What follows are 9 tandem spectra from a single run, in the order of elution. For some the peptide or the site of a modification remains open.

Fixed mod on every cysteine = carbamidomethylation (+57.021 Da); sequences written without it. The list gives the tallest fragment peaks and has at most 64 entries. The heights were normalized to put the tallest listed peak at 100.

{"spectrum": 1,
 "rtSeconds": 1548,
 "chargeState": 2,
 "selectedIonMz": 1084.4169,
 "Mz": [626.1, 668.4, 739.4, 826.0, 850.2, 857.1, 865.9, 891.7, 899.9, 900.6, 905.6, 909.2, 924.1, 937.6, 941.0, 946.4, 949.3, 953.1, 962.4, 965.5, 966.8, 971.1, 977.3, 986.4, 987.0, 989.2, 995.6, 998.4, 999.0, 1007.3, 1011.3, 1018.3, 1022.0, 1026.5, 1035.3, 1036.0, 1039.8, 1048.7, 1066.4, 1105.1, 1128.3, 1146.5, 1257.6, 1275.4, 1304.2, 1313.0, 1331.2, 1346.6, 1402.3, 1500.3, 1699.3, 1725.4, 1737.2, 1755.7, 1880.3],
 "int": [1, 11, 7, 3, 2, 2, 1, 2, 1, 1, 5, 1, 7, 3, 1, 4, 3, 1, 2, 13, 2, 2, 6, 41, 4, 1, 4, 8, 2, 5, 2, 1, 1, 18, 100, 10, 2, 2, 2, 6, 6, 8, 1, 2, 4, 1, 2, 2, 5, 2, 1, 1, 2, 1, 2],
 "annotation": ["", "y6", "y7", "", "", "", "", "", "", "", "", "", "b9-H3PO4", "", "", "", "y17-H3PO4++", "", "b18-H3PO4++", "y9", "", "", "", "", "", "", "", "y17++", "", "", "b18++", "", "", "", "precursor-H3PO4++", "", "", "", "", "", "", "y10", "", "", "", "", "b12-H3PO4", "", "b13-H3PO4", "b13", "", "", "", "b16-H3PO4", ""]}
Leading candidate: TAS(ph)EGS(ph)EAET(ph)PEAPKQPAK
Conf.: very likely
Protein match: La-related protein 7 (Larp7, Q05CL8)
Measured neutral mass: 2166.819 Da

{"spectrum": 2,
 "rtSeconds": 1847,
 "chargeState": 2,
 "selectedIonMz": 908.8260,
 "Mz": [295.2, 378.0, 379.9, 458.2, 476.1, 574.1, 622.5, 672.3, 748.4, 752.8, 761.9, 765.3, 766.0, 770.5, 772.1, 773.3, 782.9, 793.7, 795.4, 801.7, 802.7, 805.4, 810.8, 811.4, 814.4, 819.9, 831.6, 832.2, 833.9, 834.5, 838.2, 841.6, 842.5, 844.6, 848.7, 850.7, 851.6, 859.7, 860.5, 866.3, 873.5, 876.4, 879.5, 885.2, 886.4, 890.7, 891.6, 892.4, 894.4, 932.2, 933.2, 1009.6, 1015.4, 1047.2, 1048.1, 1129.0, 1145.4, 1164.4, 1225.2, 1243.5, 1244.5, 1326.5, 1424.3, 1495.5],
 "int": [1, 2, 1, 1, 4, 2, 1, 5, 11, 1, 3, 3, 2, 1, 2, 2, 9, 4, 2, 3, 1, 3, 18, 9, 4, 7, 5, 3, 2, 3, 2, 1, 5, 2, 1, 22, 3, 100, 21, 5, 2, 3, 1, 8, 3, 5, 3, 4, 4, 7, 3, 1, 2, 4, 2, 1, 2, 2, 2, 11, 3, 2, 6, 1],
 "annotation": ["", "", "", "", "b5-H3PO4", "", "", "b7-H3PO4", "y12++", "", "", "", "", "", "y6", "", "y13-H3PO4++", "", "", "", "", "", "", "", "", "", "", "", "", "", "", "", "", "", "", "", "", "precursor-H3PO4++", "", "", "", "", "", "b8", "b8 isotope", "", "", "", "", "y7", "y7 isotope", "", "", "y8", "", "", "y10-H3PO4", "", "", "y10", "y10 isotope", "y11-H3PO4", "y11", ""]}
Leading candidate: GPS(ph)AT(ph)PVDCS(ph)LCGKK
Conf.: near certain
Protein match: Speedy protein A (Spdya, Q5IBH7)
Measured neutral mass: 1815.637 Da

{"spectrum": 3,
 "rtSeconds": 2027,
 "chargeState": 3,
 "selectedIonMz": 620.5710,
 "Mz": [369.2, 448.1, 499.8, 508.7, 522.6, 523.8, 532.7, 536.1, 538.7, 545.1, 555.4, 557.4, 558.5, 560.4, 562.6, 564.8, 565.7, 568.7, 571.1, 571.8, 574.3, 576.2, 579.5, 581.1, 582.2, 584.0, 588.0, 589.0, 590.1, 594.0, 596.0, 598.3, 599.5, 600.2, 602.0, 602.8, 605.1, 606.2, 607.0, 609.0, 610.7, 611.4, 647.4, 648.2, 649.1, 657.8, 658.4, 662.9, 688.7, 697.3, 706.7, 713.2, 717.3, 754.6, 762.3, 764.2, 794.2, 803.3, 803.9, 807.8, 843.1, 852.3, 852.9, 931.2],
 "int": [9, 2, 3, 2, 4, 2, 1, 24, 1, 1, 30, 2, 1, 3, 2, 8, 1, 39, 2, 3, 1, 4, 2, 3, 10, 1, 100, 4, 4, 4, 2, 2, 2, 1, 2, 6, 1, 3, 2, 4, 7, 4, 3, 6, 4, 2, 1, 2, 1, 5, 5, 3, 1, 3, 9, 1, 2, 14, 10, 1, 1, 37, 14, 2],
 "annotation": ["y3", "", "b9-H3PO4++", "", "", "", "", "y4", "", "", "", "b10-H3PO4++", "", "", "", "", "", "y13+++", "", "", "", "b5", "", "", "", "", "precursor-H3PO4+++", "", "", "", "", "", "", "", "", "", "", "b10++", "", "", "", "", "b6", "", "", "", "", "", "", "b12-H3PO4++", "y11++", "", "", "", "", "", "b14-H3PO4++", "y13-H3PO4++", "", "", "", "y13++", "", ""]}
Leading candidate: GVYQKAS(ph)DS(ph)DLS(ph)PPR
Conf.: near certain
Protein match: BUD13 homolog (Bud13, Q8R149)
Measured neutral mass: 1858.691 Da

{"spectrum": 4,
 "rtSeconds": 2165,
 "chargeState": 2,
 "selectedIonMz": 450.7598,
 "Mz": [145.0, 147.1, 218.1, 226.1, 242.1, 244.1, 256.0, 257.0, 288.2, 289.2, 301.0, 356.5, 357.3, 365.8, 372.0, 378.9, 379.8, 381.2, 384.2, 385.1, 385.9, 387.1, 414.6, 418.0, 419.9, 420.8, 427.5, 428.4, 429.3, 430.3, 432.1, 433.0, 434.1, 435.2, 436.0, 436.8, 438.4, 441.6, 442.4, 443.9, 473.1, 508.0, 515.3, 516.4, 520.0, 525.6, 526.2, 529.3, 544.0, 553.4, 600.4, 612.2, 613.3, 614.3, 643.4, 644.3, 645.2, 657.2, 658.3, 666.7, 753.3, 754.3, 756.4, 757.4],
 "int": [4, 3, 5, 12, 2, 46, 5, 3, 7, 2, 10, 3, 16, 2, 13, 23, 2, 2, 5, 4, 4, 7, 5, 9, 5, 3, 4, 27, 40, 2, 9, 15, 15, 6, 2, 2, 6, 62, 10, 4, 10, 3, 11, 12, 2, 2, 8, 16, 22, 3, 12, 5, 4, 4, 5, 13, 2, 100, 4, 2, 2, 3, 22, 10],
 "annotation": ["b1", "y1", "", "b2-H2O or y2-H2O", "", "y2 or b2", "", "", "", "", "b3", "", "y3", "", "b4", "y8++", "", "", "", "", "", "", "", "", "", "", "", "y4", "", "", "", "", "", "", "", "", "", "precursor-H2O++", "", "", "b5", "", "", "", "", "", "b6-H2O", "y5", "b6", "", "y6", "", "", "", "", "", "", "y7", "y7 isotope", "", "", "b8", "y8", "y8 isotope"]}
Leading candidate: (carb)-TVGATALPK
Conf.: very likely
Measured neutral mass: 899.505 Da

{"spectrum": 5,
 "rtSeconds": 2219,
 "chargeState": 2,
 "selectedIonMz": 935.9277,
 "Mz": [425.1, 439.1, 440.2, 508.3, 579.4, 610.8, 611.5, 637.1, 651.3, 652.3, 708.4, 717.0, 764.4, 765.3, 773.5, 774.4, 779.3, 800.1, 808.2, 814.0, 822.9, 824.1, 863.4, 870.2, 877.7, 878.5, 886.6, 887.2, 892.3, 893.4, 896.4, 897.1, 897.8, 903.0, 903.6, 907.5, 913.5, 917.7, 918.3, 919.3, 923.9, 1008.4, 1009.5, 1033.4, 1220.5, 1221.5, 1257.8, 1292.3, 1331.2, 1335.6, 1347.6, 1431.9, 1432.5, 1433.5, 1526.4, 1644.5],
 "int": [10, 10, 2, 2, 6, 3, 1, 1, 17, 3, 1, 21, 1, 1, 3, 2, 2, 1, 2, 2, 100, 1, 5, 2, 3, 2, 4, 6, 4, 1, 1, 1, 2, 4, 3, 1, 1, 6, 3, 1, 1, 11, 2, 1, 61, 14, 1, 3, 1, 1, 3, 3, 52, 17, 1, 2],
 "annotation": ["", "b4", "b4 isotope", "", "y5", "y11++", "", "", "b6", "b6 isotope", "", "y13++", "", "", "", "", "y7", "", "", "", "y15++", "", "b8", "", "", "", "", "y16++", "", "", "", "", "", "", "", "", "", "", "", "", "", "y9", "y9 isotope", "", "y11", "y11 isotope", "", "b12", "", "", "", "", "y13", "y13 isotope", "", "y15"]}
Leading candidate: PEPDPDPDTQAEAYVAR
Conf.: near certain
Protein match: F-box/WD repeat-containing protein 9 (Fbxw9, F8VPX2)
Measured neutral mass: 1869.841 Da
Cleavage: one end was not made by the enzyme

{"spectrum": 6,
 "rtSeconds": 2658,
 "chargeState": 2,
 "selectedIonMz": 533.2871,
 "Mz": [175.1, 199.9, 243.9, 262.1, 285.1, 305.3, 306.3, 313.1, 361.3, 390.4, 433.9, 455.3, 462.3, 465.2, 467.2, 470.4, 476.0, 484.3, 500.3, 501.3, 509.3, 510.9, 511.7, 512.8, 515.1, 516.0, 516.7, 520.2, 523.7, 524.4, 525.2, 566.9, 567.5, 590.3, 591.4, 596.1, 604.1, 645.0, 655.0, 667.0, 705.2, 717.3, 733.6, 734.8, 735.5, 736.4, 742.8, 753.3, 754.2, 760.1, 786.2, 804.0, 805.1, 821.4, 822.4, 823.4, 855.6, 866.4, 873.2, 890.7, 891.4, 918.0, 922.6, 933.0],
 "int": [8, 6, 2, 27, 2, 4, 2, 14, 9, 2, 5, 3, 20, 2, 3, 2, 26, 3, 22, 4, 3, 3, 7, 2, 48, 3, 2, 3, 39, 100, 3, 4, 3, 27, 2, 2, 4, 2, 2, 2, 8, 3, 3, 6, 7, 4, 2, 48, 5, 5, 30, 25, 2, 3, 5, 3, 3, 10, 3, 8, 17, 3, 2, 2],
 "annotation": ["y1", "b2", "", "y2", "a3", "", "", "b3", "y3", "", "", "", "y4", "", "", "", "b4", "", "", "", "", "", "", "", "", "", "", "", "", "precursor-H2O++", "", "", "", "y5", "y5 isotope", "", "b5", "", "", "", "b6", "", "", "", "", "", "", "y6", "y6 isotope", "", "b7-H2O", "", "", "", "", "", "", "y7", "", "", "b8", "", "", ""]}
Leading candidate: (carb)-GVLYQTVSR
Conf.: very likely
Protein match: Collagen alpha-1(VI) chain (Col6a1, Q04857)
Measured neutral mass: 1064.560 Da

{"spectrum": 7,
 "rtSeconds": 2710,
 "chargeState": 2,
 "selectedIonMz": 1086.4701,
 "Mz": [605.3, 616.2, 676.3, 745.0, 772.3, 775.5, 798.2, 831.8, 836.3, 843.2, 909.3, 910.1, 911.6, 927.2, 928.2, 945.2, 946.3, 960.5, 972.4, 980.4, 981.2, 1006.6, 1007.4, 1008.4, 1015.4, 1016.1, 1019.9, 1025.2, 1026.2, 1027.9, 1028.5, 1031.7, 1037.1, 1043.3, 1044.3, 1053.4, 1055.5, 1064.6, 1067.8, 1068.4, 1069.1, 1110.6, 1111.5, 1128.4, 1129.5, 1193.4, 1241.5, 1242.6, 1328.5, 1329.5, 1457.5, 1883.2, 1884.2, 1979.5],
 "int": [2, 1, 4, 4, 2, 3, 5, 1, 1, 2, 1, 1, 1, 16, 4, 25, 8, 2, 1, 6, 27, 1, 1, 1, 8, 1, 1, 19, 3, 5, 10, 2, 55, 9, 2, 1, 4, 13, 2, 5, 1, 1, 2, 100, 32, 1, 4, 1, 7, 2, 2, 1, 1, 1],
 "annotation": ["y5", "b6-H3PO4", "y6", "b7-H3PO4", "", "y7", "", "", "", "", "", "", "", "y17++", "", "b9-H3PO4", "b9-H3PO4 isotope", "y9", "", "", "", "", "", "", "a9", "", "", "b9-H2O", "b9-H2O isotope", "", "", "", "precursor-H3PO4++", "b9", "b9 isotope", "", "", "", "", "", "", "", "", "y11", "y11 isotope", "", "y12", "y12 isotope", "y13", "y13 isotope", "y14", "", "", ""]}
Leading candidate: ACSDS(ph)LESIPAGQVASDDLR at M+1
Conf.: toss-up
Other contenders: ACS(ph)DSLESIPAGQVASDDLR at M+1 (toss-up)
Protein match: Nischarin (Nisch, Q80TM9)
Measured neutral mass: 2170.926 Da (M+1 peak)

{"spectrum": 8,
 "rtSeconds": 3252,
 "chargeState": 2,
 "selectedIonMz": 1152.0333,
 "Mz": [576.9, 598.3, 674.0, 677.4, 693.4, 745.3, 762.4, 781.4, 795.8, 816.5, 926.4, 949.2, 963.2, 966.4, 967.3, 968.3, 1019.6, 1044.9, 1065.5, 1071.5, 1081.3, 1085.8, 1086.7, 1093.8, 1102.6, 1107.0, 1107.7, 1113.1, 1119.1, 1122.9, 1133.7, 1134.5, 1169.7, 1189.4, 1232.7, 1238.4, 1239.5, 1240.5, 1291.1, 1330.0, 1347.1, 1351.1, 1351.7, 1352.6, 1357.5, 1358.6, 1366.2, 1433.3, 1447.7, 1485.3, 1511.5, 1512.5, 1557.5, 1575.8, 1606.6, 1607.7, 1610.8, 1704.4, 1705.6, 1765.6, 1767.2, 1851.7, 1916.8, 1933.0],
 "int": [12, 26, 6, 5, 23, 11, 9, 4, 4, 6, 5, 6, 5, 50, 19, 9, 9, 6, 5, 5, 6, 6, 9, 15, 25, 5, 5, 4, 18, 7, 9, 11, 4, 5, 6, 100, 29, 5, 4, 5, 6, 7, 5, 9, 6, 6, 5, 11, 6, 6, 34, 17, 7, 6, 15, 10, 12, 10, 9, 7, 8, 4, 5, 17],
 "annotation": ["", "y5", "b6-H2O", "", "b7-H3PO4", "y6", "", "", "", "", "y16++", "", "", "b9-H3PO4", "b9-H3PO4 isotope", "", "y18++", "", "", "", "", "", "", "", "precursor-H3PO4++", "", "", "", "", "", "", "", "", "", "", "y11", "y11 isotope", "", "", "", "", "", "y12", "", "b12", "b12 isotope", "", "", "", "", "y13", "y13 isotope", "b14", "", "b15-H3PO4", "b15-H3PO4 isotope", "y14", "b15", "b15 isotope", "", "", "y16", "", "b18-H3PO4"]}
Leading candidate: S(ph)PGEQLVCLPPVEAFPNDPR at M+1
Conf.: near certain
Protein match: Isoform 2 of Protein TASOR (Tasor, Q69ZR9-2)
Measured neutral mass: 2302.052 Da (M+1 peak)

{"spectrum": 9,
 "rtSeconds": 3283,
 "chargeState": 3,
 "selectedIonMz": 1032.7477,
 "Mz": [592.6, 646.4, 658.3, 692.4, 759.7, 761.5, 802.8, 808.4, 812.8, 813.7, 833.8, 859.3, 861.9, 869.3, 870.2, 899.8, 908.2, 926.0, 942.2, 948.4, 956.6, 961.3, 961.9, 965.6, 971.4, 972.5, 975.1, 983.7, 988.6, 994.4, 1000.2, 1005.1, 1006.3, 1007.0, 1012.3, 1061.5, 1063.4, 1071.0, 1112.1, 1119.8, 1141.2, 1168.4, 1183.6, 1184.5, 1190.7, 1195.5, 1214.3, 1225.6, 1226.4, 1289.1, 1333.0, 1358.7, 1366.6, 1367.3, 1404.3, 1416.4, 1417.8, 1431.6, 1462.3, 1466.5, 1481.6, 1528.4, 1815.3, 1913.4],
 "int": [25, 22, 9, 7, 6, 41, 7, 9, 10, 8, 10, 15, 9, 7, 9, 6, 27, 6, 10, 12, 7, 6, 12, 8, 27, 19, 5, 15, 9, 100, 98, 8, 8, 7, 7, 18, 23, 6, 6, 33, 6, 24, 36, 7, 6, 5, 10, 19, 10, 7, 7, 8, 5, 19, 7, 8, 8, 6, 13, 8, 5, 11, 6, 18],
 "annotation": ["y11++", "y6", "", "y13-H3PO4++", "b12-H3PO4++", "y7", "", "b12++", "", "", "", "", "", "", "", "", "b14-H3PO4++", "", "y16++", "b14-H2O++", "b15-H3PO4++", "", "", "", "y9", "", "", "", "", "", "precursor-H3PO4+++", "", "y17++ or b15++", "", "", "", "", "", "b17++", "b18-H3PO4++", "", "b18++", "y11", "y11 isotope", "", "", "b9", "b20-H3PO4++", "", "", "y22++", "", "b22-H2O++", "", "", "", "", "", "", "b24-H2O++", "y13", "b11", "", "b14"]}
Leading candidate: RQFDEES(ph)LES(ph)FSS(ph)MPDPIDPTTVTK
Conf.: toss-up
Other contenders: RQFDEESLES(ph)FS(ph)S(ph)MPDPIDPTTVTK (long shot); RQFDEES(ph)LESFS(ph)S(ph)MPDPIDPTTVTK (long shot); RQFDEES(ph)LES(ph)FS(ph)SMPDPIDPTTVTK (long shot)
Protein match: Pericentriolar material 1 protein (Pcm1, Q9R0L6)
Measured neutral mass: 3095.221 Da

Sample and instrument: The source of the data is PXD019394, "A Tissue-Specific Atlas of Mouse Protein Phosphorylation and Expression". In terms of species, the sample is from Mus musculus. Part of a tissue atlas of mouse protein expression and phosphorylation across nine tissues. These runs hold brain protein expression profiled by GeLC-MS, with 12 gel slices, and testis phosphoproteome profiled by SCX fractionation and IMAC enrichment, with 12 fractions each injected twice. The sample: run type: fraction series; material: testis; extract: phosphopeptides, SCX-IMAC enrichment; fraction: 3. Digested with trypsin. MS instrument: LTQ Orbitrap | fragmentation: CID. Expect fragment mass errors of up to 0.5 m/z.